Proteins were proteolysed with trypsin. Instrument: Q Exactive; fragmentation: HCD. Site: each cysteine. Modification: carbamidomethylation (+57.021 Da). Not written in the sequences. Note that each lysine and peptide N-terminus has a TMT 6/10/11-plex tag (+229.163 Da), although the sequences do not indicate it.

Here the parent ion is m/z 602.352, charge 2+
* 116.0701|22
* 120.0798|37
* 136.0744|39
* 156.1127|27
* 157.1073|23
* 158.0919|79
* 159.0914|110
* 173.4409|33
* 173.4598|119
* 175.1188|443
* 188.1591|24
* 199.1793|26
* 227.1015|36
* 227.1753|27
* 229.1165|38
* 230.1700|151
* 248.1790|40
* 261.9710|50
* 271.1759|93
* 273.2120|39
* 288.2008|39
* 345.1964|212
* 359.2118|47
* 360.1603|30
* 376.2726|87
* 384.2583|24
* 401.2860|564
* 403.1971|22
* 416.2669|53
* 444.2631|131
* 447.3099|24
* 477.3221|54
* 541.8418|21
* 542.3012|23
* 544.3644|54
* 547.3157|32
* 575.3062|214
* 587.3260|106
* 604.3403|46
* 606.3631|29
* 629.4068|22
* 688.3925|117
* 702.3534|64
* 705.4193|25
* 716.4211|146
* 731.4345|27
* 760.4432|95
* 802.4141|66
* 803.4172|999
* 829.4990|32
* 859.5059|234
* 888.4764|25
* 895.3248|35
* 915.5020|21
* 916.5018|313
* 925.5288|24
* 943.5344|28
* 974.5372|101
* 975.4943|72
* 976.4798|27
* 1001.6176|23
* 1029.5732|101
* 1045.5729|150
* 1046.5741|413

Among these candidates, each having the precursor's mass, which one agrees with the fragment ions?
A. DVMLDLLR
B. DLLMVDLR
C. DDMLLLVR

Answer A: DVMLDLLR. The matched b and y ions number 12 for A, 6 for B and 4 for C.

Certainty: high, 99%
Peak annotations: 157.1073 [y1-18] | 158.0919 [y1-17] | 175.1188 [y1] | 199.1793 [int. LL-28] | 227.1753 [int. LL] | 229.1165 [int. LD] | 230.1700 [tag ion] | 271.1759 [y2-17] | 288.2008 [y2] | 345.1964 [b1] | 360.1603 [int. MLD] | 384.2583 [y3-17] | 401.2860 [y3] | 416.2669 [a2] | 444.2631 [b2] | 547.3157 [a3] | 575.3062 [b3] | 688.3925 [b4] | 760.4432 [y6] | 803.4172 [b5] | 859.5059 [y7] | 916.5018 [b6] | 1029.5732 [b7]